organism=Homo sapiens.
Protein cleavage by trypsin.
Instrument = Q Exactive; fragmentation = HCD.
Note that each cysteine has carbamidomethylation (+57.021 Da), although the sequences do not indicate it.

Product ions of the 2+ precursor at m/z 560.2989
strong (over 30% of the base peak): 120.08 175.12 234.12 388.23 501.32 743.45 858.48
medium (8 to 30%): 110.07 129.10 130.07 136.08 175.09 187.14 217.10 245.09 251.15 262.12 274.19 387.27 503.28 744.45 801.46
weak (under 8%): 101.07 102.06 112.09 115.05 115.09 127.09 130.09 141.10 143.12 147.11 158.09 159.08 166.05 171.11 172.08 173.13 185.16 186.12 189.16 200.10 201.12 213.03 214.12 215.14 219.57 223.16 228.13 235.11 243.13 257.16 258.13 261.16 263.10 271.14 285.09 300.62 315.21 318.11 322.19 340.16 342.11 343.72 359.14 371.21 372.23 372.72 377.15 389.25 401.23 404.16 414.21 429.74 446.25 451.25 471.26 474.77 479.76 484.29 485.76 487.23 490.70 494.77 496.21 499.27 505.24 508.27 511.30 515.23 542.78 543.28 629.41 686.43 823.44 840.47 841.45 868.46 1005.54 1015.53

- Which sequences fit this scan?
  1. NFDK[GG]LNVR (prob. 0.99)

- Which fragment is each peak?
  234.12,a2
501.32,y4
120.08,F immonium
858.48,y6
388.23,y3
175.12,y1
743.45,y5
274.19,y2
503.28,y7(2+)
262.12,b2
245.09,b2-NH3
494.77,y7-NH3(2+)
371.21,y3-NH3
372.23,y5(2+)
429.74,y6(2+)
377.15,b3
841.45,y6-NH3
235.11,internal FD-CO
263.10,internal FD
158.09,y1-NH3
359.14,b3-H2O
257.16,y2-NH3
1005.54,y7
112.09,R-NH3 immonium
484.29,y4-NH3
840.47,y6-H2O
228.13,internal LN
505.24,internal FDK[GG]
471.26,internal DK[GG]L
186.12,internal NV-CO
214.12,internal NV

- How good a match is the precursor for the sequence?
  Referenced to the computed m/z of 560.2989, the error is 0.0 ppm.

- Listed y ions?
  y1, y2, y3, y4, y5, y6 and y7.

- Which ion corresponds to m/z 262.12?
  m/z 262.12 is labelled b2, which refers to the first 2 residues (NF), charge 1+.

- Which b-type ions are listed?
  b2 and b3.